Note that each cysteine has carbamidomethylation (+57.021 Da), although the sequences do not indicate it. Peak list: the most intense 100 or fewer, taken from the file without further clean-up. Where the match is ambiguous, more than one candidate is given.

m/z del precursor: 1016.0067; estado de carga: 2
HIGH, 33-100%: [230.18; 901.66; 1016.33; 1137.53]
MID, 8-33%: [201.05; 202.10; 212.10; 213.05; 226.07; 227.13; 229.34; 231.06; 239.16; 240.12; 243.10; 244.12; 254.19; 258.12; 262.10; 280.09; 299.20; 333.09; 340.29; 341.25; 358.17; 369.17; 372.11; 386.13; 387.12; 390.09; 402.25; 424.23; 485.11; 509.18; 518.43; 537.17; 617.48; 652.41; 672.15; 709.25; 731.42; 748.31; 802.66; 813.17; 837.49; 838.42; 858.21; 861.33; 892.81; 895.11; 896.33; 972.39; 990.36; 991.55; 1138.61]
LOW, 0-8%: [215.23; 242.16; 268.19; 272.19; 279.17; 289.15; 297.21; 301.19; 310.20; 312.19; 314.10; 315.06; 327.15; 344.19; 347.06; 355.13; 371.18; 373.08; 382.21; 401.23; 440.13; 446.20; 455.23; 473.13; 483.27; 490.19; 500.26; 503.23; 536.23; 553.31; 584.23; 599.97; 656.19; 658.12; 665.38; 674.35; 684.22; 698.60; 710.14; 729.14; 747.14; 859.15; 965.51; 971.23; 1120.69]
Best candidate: TQKPEYFFELMNTINR
Confidence: almost certain
Modifications: none
Formula: C92H139N23O27S
Mass error: +2.8 ppm
Protein's organism: Bacillus subtilis
Observed mass: 2029.999 Da
Residues whose order the peaks leave open: Y6-F7, N15-R16
Peak identities: a2 at 202.10, b2-H2O at 212.10, b2 at 230.18, y2-NH3 at 272.19, y2 at 289.15, b3-H2O at 340.29, b3-NH3 at 341.25, b3 at 358.17, y3 at 402.25, b4 at 455.23, y4 at 503.23, b5 at 584.23, y5 at 617.48, y6 at 748.31, y13(2+) at 837.49, y7 at 861.33, y14(2+) at 901.66, y15(2+) at 965.51, y8 at 990.36, y8 iso1 at 991.55, y9 at 1137.53, y9 iso1 at 1138.61

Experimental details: The sample analysed here came from Bacillus subtilis subsp. subtilis NCIB 3610 = ATCC 6051 = DSM 10. Sample details: strain: NCIB 3610; material: pellicle biofilm cells; time: 28 h. Digestion of the proteins employed trypsin. Note that fragmentation was by HCD. Fragments were measured at unit resolution, so match them within 0.5 m/z.